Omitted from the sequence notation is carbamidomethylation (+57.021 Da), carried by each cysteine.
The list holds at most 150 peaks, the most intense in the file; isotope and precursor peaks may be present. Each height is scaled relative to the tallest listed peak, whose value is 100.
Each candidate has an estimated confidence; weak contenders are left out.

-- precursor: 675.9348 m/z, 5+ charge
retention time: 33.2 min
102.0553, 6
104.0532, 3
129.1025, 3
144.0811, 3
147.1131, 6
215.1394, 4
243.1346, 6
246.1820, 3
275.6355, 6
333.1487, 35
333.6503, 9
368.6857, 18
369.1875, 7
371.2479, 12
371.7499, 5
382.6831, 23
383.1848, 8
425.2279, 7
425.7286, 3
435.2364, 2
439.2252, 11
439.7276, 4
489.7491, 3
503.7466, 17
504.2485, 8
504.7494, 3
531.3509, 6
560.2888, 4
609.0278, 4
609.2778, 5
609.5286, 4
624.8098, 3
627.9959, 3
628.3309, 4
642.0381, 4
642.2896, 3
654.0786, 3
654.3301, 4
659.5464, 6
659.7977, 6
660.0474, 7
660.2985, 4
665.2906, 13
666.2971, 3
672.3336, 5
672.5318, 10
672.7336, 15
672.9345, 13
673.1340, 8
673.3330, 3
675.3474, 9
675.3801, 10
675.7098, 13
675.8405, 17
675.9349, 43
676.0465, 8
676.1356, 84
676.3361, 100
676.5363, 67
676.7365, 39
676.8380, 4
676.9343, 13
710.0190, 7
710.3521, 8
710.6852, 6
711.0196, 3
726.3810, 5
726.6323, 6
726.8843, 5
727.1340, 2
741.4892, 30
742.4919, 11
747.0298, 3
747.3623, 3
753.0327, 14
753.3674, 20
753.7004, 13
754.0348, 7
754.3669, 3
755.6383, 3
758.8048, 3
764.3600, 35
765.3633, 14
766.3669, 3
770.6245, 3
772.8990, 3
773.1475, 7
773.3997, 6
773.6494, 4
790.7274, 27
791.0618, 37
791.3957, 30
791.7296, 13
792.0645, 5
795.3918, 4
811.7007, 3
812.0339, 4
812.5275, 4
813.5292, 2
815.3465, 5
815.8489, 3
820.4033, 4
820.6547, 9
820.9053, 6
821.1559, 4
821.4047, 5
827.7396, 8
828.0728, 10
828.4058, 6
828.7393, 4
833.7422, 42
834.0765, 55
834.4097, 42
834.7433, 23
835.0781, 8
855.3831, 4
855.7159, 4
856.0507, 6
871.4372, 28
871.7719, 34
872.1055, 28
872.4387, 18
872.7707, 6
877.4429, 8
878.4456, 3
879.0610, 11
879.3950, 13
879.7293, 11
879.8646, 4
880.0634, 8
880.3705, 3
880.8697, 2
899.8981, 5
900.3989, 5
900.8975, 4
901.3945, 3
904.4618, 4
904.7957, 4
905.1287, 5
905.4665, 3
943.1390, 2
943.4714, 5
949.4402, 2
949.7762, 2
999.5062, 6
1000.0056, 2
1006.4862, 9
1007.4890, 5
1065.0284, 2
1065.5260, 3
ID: PTVHDDVLELEMDELNRHECMAPLTALVK
Match probability: 99%
Other possibilities: nothing close
Modifications: only the fixed ones
Formula: C144H235N39O48S3
Theoretical neutral mass: 3374.6309 Da
Precursor mass error: +2.0 ppm
Share of listed intensity explained: 75%
From protein: DNA-dependent protein kinase catalytic subunit (PRKDC, P78527)
Organism: Homo sapiens
Explained peaks: imm E at 102.0553, imm M at 104.0532, y1-H2O at 129.1025, y1 at 147.1131, internal-LT at 215.1394, internal-LE at 243.1346, y2 at 246.1820, b5++ at 275.6355, b6++ at 333.1487, b6++ M+1 at 333.6503, y7++ at 371.2479, y7++ M+1 at 371.7499, b7++ at 382.6831, b7++ M+1 at 383.1848, b4 at 435.2364, b8++ at 439.2252, b8++ M+1 at 439.7276, b9++ at 503.7466, b9++ M+1 at 504.2485, b9++ M+2 at 504.7494, y5 at 531.3509, b10++ at 560.2888, b11++ at 624.8098, y16+++ at 627.9959, y16+++ M+1 at 628.3309, b6 at 665.2906, b6 M+1 at 666.2971, precursor-H2O^5 at 672.3336, precursor-NH3^5 at 672.5318, precursor-NH3^5 M+1 at 672.7336, precursor-NH3^5 M+2 at 672.9345, precursor-NH3^5 M+3 at 673.1340, precursor^5 at 675.9349, precursor^5 M+1 at 676.1356, precursor^5 M+2 at 676.3361, precursor^5 M+3 at 676.5363, y18+++ at 710.0190, y18+++ M+1 at 710.3521, y18+++ M+2 at 710.6852, y18+++ M+3 at 711.0196, y7 at 741.4892, y7 M+1 at 742.4919, y19+++ at 753.0327, y19+++ M+1 at 753.3674, y19+++ M+2 at 753.7004, y19+++ M+3 at 754.0348, b7 at 764.3600, b7 M+1 at 765.3633, b7 M+2 at 766.3669, y20+++ at 790.7274, y20+++ M+1 at 791.0618, y20+++ M+2 at 791.3957, y20+++ M+3 at 791.7296, b20+++ at 811.7007, b20+++ M+1 at 812.0339, y21+++ at 833.7422, y21+++ M+1 at 834.0765, y21+++ M+2 at 834.4097, y21+++ M+3 at 834.7433, b21+++ at 855.3831, b21+++ M+1 at 855.7159, b21+++ M+2 at 856.0507, y22+++ at 871.4372, y22+++ M+1 at 871.7719, y22+++ M+2 at 872.1055, y22+++ M+3 at 872.4387, b8 at 877.4429, b8 M+1 at 878.4456, b22+++ at 879.0610, b22+++ M+1 at 879.3950, b22+++ M+2 at 879.7293, b22+++ M+3 at 880.0634, y23+++ at 904.4618, y23+++ M+1 at 904.7957, y23+++ M+2 at 905.1287, y23+++ M+3 at 905.4665, b9 at 1006.4862, b9 M+1 at 1007.4890

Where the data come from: Organism: Homo sapiens. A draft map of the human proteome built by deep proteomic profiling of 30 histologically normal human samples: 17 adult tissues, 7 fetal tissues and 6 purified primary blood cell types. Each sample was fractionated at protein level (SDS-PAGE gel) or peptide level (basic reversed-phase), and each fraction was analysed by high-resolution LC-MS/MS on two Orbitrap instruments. Sample details: clinical group: histologically normal; time: fetal; material: ovary; extract: basic reversed-phase peptide fractionation; method: basic reversed-phase fractionation, LTQ Orbitrap Velos; fraction: 23. Frag. method: HCD.